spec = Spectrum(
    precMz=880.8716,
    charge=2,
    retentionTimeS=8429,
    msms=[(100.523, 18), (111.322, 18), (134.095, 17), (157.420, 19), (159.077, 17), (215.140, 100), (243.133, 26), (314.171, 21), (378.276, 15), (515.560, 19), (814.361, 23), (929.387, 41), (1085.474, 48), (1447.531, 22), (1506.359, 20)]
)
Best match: EIASDC(+57.02)GVDFDEFEK, probability 90%
Elemental formula: C75H109N17O30S; Monoisotopic mass: 1759.7247 Da; Bond coverage: 5 of 14; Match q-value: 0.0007; Species: Physcomitrium patens; Neutral mass: 1759.729 Da
Annotated peaks:
* 159.077 = int AS
* 215.140 = a2
* 243.133 = b2
* 314.171 = b3
* 814.361 = y6
* 929.387 = y7
* 1085.474 = y9

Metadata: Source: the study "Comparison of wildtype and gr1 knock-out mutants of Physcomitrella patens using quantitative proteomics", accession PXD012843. In terms of species, the sample is from Physcomitrium patens. Sample conditions: material: protonema; treatment: high light; time: 1 h; mixed genotypes: wild type background (plastid roGFP2 sensor line) and gr1 knockout. Protease used: trypsin. Instrument and fragmentation method: Q Exactive, HCD.